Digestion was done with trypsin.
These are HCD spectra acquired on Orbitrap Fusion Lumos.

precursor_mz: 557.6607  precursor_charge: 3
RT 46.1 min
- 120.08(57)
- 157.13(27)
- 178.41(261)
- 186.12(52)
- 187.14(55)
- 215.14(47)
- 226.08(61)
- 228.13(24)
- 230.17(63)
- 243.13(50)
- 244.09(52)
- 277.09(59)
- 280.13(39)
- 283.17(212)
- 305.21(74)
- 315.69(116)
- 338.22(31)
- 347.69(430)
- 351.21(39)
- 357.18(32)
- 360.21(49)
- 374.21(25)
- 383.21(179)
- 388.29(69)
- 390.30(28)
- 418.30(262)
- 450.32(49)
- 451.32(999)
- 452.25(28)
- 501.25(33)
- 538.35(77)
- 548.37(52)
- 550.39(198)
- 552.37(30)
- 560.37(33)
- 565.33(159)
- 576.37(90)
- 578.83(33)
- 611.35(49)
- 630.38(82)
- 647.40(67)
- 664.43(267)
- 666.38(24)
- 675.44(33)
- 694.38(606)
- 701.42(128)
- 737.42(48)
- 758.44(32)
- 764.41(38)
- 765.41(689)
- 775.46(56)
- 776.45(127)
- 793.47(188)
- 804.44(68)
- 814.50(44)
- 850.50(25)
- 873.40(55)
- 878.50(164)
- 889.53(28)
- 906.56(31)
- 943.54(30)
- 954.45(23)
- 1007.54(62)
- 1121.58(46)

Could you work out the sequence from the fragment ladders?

A precursor at m/z 557.6607 with charge 3+ means a neutral mass of 1669.960 Da.

y series read C-terminus first; origin at water plus a proton (19.018):
y1 451.32: +432.30 = K(+304.21)
y2 550.39: +99.07 = V
y3 664.43: +114.04 = N
y4 793.47: +129.04 = E
y5 906.56: +113.09 = L/I
The whole peptide (MH+) lies 764.41 above the last y ion, matching unidentified residues

Reading from the N-terminal end, the b series starts at a proton (1.007):
b1 418.30: +417.29 = L/I with the terminal +304.21
b2 565.33: +147.03 = M(+15.99)
b3 694.38: +129.05 = E
b4 765.41: +71.03 = A
b5 878.50: +113.09 = L/I
b6 1007.54: +129.04 = E
b7 1121.58: +114.04 = N
What is left from the last b ion to MH+ less water: 531.38 = a gap that could be K(+304.21) + V

Match = [+304.2071]-IM[+15.9949]EAIENVK[+304.2071], mass (calc.) = 1669.957 Da. The steps do not tell L from I, so the letters chosen there are not shown by the ladders.

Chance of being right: 99%
What each peak is: 451.32 -> y1, 765.41 -> b4, 694.38 -> b3, 664.43 -> y3, 418.30 -> b1, 550.39 -> y2, 793.47 -> y4, 878.50 -> b5, 565.33 -> b2, 701.42 -> b4-CH4SO, 776.45 -> y4-NH3, 630.38 -> b3-CH4SO, 305.21 -> intact tag, 647.40 -> y3-NH3, 1007.54 -> b6, 226.08 -> int EN-H2O, 277.09 -> int M[+15.9949]E, 775.46 -> y4-H2O, 244.09 -> int EN, 243.13 -> int IE, 737.42 -> a4, 215.14 -> int IE-CO, 1121.58 -> b7, 814.50 -> b5-CH4SO, 357.18 -> int IEN, 906.56 -> y5, 943.54 -> b6-CH4SO, 889.53 -> y5-NH3, 390.30 -> a1, 850.50 -> a5, 666.38 -> a3